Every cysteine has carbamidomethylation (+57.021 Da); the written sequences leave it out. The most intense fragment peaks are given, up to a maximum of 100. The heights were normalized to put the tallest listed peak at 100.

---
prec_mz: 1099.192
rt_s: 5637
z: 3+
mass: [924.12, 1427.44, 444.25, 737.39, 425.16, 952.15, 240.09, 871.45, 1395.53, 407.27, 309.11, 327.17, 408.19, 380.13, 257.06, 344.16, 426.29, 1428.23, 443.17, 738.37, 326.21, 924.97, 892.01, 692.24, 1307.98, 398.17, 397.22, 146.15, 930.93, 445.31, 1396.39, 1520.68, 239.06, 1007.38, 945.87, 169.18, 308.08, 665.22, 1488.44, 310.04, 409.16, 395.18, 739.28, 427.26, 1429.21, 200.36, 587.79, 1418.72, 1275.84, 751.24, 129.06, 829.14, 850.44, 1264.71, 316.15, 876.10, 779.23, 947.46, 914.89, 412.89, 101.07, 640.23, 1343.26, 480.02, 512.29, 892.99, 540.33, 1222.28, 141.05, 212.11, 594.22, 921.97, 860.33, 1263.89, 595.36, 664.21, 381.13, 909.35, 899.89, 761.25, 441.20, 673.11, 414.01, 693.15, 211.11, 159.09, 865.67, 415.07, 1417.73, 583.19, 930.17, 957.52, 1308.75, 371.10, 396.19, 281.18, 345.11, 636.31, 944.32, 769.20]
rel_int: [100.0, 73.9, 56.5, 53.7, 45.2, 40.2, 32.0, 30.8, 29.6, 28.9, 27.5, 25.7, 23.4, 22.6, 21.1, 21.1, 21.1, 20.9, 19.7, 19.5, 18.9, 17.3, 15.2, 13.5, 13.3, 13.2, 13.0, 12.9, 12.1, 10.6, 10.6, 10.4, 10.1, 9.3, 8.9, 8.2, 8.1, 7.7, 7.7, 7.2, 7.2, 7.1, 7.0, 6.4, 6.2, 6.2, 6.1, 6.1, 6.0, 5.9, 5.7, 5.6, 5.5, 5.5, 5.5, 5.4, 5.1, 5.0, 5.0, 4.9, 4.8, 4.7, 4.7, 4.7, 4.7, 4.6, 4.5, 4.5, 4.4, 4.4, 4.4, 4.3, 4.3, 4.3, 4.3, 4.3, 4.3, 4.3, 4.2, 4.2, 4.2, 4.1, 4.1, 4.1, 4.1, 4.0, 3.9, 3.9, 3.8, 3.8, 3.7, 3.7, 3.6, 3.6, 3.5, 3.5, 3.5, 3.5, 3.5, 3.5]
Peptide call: QQSVPAASSYDSPMPPSM(+15.99)EDRAPLPPVPAEK 95%
Modifications: oxidation on M18
Molecular formula: C142H223N37O49S2
Theoretical neutral mass: 3294.5537 Da
Share of listed intensity explained: 51%
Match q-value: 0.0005
Measured neutral mass: 3294.554 Da
Stretches of unproven order: S8-M14, P15-M18, E19-D20, R21-A22, P25-V27, P28-K31
Peak annotations: 444.25 = y4, 737.39 = y7, 850.44 = y8, 947.46 = y9, 587.79 = y11^2, 1418.72 = y13, 924.12 = y17^2, 1307.98 = y24^2, 1343.26 = y25^2, 1427.44 = y27^2, 952.15 = y27^3, 1520.68 = y29^2, 257.06 = b2, 344.16 = b3, 443.17 = b4, 540.33 = b5, 239.06 = b2-H2O, 240.09 = b2-NH3, 326.21 = b3-H2O, 327.17 = b3-NH3, 425.16 = b4-H2O, 594.22 = b6-NH3, 101.07 = a1, 316.15 = a3, 512.29 = a5, 445.31 = y4+i, 738.37 = y7+i

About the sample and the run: The proteins had been digested by trypsin. The data were collected using HCD fragmentation. Fragment masses are of low resolution, good to about 0.5 m/z.